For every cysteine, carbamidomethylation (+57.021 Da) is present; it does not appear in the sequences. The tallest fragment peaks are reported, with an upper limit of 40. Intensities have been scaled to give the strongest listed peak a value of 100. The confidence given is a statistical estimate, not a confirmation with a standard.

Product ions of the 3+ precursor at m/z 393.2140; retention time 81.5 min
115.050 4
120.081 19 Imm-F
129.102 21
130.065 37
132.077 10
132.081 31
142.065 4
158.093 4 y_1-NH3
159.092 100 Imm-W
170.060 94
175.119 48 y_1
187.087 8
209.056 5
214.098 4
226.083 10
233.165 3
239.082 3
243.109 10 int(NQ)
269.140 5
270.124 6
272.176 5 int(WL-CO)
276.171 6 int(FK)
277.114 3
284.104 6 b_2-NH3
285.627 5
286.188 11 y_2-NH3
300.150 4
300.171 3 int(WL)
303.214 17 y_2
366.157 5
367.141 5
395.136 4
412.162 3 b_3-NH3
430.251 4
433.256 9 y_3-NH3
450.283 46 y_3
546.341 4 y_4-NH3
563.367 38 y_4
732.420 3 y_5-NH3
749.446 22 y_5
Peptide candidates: {"WNQWLFKR": "99%"}
Modified residues: none
Formula: C58H80N16O11
Theoretical neutral mass: 1176.6192 Da
Backbone bonds with an ion: 5 of 7
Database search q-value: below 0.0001
From protein: Leucine--tRNA ligase (leuS, Q8RIQ3)
Location: 135-142
Taxon: Fusobacterium nucleatum
Measured neutral mass: 1176.620 Da
Order not fixed by the main ion series: W1-Q3

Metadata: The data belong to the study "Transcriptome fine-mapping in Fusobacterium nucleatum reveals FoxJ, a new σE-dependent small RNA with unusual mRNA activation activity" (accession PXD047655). Sample source (organism): Fusobacterium nucleatum subsp. nucleatum ATCC 23726. Sample conditions: strain: ATCC 23726; material: cells; genome: NZ_CP028109.1. The protein sample was treated with trypsin for digestion. Instrument and fragmentation method: Orbitrap Fusion, HCD.